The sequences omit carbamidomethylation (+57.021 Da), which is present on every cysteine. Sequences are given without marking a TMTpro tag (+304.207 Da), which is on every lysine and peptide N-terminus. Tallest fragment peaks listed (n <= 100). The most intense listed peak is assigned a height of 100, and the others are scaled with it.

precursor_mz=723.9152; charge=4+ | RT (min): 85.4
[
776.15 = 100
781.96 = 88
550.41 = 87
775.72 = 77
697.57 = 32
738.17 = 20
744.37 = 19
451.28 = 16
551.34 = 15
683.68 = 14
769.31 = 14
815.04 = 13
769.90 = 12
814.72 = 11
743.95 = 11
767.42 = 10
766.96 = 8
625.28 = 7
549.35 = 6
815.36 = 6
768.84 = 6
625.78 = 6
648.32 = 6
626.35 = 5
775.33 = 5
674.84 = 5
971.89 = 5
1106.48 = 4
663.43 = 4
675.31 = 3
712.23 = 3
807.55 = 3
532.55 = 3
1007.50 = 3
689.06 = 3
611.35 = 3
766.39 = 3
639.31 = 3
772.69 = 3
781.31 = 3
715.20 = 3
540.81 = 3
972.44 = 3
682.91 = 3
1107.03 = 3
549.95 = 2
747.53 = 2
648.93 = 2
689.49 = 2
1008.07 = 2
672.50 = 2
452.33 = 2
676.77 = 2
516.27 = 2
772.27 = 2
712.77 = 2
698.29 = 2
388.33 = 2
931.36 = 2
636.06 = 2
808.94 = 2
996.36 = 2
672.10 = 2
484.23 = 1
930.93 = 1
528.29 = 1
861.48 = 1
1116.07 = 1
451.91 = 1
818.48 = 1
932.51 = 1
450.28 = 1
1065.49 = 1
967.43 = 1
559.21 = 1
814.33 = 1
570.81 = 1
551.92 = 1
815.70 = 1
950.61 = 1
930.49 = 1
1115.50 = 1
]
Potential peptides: {"LYDAEAITKDDVADTIVK": "confident, 99%"}
Modified residues: only the fixed ones
Calculated mass: 2891.6313 Da
Error: +0.1 ppm
Cleavages seen: 6 of 17
Residues the ladder does not order: L1-A4, E5-K9, D10-A13, D14-T15
Ion assignments:
  451.28 y1
  550.41 y2
  551.34 y2 isotope
  663.43 y3
  767.42 b4
  807.55 b9^2
  1007.50 b13^2

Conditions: In terms of species, the sample is from Streptomyces formicae. Proteolysis: trypsin. Run on Orbitrap Eclipse, fragmented with CID. Fragment masses are of low resolution, good to about 0.5 m/z.